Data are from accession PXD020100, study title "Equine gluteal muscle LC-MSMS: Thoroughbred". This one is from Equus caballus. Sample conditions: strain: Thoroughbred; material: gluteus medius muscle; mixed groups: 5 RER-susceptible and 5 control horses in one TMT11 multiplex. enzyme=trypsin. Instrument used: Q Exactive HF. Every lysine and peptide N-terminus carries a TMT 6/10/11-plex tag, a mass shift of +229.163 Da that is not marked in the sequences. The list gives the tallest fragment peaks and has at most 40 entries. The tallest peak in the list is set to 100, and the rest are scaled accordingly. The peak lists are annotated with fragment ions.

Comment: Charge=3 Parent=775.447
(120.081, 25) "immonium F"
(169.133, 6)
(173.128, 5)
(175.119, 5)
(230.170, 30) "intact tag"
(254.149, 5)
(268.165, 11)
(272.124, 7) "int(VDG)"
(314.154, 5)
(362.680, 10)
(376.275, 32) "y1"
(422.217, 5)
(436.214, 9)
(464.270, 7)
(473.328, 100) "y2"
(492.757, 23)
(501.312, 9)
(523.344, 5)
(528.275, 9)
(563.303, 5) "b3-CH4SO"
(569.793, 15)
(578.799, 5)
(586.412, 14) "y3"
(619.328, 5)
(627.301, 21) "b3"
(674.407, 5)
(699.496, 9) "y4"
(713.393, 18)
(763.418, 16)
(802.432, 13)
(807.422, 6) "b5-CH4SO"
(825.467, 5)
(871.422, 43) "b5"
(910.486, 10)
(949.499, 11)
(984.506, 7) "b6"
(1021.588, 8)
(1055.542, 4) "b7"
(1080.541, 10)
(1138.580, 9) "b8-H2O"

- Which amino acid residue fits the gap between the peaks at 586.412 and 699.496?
  The observed gap, 113.084, agrees with the residue mass of leucine or isoleucine (L/I), 113.084.

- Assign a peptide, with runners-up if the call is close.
  - M[Oxidation]SYPFLATVVDGVLLPK (confidence 99%)
Likely also present: LAMQEFMILPVGASSFK/3 at m/z 776.43, with 523.34 is y2, 802.43 is b5, 825.47 is y6, 949.50 is b6, 1021.59 is y8, 1080.54 is b7